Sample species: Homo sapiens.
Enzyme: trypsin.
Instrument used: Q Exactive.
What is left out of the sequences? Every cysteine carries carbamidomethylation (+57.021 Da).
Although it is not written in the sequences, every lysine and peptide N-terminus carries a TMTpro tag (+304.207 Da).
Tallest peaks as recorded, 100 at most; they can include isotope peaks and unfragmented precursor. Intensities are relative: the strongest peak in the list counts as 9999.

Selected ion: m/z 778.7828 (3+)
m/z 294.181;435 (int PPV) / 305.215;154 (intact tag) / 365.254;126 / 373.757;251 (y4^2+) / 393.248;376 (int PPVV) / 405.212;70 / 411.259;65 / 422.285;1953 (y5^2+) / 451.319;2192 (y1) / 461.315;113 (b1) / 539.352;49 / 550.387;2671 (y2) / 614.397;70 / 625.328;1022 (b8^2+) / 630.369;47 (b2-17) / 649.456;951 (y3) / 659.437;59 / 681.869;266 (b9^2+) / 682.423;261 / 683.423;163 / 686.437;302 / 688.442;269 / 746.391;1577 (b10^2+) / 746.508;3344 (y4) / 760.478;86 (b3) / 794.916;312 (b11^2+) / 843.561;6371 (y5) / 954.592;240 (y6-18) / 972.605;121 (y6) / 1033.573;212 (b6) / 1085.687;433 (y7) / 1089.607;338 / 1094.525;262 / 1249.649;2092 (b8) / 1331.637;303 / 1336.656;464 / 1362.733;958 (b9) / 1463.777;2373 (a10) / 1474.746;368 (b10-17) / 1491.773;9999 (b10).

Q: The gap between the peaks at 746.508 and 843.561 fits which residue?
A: gap=97.053; residue=proline (P); residue mass=97.053

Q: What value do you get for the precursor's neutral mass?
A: That works out to 2333.327 Da: (m/z − 1.00728) × 3.

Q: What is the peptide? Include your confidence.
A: RWIGSETDLEPPVVK
Certainty: 99%
Other possibilities: n/a